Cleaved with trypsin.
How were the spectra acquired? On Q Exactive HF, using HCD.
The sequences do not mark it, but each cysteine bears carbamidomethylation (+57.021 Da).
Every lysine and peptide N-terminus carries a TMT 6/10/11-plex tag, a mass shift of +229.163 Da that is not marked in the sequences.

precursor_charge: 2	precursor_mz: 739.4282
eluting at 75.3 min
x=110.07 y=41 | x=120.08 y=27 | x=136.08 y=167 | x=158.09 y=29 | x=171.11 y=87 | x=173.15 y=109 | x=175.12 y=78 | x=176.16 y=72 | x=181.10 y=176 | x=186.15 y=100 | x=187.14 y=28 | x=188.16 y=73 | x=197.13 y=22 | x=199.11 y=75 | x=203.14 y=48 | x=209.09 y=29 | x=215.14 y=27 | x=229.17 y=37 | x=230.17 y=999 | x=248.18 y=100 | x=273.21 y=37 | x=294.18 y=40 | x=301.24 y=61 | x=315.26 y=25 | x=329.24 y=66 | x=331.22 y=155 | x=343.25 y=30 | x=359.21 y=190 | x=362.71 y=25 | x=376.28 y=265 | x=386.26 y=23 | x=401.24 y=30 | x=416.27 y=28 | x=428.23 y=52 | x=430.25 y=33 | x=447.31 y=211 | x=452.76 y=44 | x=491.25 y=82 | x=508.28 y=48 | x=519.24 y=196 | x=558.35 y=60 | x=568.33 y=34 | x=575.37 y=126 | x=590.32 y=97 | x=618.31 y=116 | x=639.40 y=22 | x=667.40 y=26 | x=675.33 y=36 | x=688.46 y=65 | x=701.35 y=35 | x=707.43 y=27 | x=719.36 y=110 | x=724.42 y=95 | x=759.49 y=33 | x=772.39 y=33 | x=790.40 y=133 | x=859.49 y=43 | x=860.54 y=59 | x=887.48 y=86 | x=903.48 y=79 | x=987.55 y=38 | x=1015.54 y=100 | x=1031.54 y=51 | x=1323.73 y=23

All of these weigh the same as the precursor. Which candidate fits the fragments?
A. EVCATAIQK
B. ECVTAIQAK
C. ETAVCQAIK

Best fit: B

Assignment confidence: 99%
Ions assigned: y1 = 376.28; y2 = 447.31; y3 = 575.37; y4 = 688.46; y5 = 759.49; y6 = 860.54; b1 = 359.21; b2 = 519.24; b3 = 618.31; b4 = 719.36; b5 = 790.40; b6 = 903.48; b7 = 1031.54; y3-NH3 = 558.35; b4-H2O = 701.35; b5-H2O = 772.39; a1 = 331.22; a2 = 491.25; a3 = 590.32; tag ion = 230.17